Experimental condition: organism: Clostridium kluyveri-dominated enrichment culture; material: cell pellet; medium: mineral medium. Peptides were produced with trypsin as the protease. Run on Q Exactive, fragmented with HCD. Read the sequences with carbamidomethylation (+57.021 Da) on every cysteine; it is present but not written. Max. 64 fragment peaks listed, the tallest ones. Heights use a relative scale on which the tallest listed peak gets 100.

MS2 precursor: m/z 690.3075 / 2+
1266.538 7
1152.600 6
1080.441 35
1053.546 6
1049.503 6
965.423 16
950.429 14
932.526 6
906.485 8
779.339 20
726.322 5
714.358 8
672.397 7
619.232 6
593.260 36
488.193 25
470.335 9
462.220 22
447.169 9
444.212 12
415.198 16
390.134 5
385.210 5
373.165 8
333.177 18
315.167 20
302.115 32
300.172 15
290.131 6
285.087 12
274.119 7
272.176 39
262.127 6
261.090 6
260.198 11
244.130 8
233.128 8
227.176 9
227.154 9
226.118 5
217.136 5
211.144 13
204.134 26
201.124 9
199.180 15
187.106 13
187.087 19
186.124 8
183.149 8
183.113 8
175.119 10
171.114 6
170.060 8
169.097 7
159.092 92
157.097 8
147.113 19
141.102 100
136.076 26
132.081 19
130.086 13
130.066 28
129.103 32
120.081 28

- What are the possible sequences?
  IWDWWMEEGK, 99%

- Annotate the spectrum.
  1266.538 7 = unknown
1152.600 6 = unknown
1080.441 35 = y8
1053.546 6 = unknown
1049.503 6 = unknown
965.423 16 = y7
950.429 14 = unknown
932.526 6 = unknown
906.485 8 = unknown
779.339 20 = y6
726.322 5 = unknown
714.358 8 = unknown
672.397 7 = unknown
619.232 6 = int DWWM
593.260 36 = y5
488.193 25 = int WDW
470.335 9 = unknown
462.220 22 = y4
447.169 9 = int WME
444.212 12 = y4-H2O
415.198 16 = b3
390.134 5 = int MEE
385.210 5 = unknown
373.165 8 = int WW
333.177 18 = y3
315.167 20 = y3-H2O
302.115 32 = int WD
300.172 15 = b2
290.131 6 = unknown
285.087 12 = unknown
274.119 7 = int WD-CO
272.176 39 = a2
262.127 6 = unknown
261.090 6 = int ME
260.198 11 = unknown
244.130 8 = unknown
233.128 8 = unknown
227.176 9 = unknown
227.154 9 = unknown
226.118 5 = unknown
217.136 5 = unknown
211.144 13 = unknown
204.134 26 = y2
201.124 9 = unknown
199.180 15 = unknown
187.106 13 = y2-NH3
187.087 19 = unknown
186.124 8 = y2-H2O
183.149 8 = unknown
183.113 8 = unknown
175.119 10 = unknown
171.114 6 = unknown
170.060 8 = unknown
169.097 7 = unknown
159.092 92 = imm W
157.097 8 = unknown
147.113 19 = y1
141.102 100 = unknown
136.076 26 = unknown
132.081 19 = unknown
130.086 13 = y1-NH3
130.066 28 = unknown
129.103 32 = y1-H2O
120.081 28 = unknown

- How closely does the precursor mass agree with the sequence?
  Error in ppm: -0.8 (calculated m/z 690.3081).